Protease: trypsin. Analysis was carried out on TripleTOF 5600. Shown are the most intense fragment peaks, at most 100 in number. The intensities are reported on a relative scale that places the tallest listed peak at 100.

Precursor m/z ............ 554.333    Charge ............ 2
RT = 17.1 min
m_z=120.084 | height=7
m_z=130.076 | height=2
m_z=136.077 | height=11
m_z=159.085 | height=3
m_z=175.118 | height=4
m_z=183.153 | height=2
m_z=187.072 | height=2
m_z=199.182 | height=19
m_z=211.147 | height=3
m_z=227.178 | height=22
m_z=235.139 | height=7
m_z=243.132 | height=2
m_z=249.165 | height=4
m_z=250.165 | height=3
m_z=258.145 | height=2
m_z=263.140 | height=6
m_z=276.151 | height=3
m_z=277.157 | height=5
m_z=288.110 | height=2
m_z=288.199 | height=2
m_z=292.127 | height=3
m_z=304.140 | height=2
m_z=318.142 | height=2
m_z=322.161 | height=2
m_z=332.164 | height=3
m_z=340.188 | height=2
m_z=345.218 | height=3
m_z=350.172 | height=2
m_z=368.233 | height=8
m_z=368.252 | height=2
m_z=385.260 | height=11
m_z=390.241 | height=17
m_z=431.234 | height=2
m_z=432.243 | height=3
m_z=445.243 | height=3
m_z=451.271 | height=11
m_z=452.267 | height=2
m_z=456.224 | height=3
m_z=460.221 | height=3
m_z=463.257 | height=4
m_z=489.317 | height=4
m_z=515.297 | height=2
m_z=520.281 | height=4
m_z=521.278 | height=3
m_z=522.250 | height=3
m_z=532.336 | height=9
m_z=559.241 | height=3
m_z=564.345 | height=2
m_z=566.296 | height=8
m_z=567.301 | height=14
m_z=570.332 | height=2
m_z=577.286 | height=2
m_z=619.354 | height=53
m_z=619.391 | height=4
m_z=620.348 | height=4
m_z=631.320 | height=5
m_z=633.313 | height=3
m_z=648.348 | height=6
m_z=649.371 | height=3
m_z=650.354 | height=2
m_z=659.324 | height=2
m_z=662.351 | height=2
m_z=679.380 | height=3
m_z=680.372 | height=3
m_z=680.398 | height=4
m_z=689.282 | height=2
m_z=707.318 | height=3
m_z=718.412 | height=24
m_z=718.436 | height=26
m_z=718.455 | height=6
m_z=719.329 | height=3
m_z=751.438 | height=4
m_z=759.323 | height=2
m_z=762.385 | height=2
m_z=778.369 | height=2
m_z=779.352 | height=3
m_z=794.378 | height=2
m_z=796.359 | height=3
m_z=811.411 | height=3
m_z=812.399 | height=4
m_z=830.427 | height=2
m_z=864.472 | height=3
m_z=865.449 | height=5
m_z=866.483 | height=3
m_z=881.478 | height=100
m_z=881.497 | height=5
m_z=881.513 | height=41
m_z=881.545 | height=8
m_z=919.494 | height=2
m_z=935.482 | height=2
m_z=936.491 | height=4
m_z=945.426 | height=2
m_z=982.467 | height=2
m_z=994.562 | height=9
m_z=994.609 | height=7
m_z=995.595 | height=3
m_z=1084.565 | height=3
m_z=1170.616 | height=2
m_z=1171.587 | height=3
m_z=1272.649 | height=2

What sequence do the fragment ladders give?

Charge 2+ and m/z 554.333 put the neutral mass of the precursor at 1106.651 Da.

With water plus a proton (19.018) as the starting point, the y ladder from the C-terminus reads:
y1 175.118: +156.100 = R
y2 288.199: +113.081 = L/I
y3 385.260: +97.061 = P
y5 619.354: +234.094 = tentatively A + Y, or F + S, or H + P, order unknown
y6 718.436: +99.082 = V
y7 881.497: +163.061 = Y
y8 994.562: +113.065 = L/I
Remainder from the last y ion to MH+: 113.10 = L/I

b series from the N-terminal end, starting value H+ (1.007):
b2 227.178: +226.171 = possibly L/I + L/I
b3 390.241: +163.063 = Y

These singly charged ions give only part of the sequence: LLYV(234.094 Da)PLR. Each L may be isoleucine.

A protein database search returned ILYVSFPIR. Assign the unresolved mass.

The gap of 234.094 is SF, calculated 234.100.
Peptide mass: 1106.649 Da (calculated).

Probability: 99%
Peaks accounted for:
immonium F: 120.084
immonium Y: 136.077
y1: 175.118
a2: 199.182
b2: 227.178
y2: 288.199
int(SFP): 332.164
int(YVS): 350.172
y3-NH3: 368.233
y3: 385.260
b3: 390.241
int(VSFP): 431.234
y7-H2O++: 432.243
int(SFPI): 445.243
int(LYVS): 463.257
y4-NH3: 515.297
y5: 619.354
y6: 718.436
y7-NH3: 864.472
y7: 881.497
y8: 994.562